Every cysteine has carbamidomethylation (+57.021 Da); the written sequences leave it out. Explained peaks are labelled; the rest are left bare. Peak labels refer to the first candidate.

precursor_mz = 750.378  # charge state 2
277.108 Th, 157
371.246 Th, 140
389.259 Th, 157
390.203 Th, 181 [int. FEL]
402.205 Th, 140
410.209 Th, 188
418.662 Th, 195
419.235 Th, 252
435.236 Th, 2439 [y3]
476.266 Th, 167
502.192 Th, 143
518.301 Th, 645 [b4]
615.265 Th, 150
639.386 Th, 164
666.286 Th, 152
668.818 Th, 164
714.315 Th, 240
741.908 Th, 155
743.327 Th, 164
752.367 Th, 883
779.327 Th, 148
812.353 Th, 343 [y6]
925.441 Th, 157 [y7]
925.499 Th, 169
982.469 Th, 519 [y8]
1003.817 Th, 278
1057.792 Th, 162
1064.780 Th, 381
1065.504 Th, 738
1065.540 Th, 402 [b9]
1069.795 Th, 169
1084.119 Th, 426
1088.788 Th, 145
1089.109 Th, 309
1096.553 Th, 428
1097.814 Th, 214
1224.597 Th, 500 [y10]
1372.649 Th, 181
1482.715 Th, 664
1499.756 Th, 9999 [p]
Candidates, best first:
- KFELGLFDDPYR	90%
Modifications: none | Chemical formula: C71H102N16O20 | Backbone bonds with an ion: 5 of 11 | Observed mass: 1498.741 Da

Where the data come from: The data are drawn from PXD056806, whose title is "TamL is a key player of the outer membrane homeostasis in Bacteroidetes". The origin of the sample is Flavobacterium johnsoniae. The sample: medium: CYE medium. For digestion, trypsin was used. The experiment used timsTOF Pro as its mass spectrometer.